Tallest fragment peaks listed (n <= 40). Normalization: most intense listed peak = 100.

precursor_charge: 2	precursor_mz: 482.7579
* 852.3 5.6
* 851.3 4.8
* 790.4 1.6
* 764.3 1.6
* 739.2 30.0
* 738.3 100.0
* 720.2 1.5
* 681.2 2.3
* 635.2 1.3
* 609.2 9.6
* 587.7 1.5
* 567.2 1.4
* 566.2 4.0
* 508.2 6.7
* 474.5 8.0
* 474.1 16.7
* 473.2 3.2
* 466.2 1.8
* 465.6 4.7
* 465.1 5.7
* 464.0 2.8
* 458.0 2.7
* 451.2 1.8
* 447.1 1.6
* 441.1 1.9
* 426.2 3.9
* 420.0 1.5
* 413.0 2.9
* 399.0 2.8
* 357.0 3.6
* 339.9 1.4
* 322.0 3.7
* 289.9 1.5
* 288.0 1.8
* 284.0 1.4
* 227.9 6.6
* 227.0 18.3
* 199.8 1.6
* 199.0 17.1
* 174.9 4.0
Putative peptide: LLGDDYIR, probability 99%
PTMs: none | Bonds covered: 5 of 7 | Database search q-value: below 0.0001 | Measured neutral mass: 963.501 Da | Residues whose order the peaks leave open: D5-I7
Fragment matches: 174.9 y1; 566.2 y4; 681.2 y5; 738.3 y6; 851.3 y7; 426.2 y7 2+; 227.0 b2; 399.0 b4; 199.0 a2; 474.5 precursor-NH3 2+; 567.2 y4 13C; 739.2 y6 13C

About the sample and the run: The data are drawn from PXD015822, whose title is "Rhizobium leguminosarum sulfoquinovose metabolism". Derived from Rhizobium cf. leguminosarum. The study examines how Rhizobium leguminosarum metabolises sulfoquinovose by comparing whole-cell proteomes of cultures grown with and without sulfoquinovose. Five biological replicates per growth condition were analysed by label-free quantification. Recorded for this sample: material: whole cell lysate; treatment: sulfoquinovose. Enzymatic digestion was performed using trypsin. The peptide ions were fragmented by CID; the mass spectrometer was LTQ Orbitrap Elite. Fragment masses are of low resolution, good to about 0.5 m/z.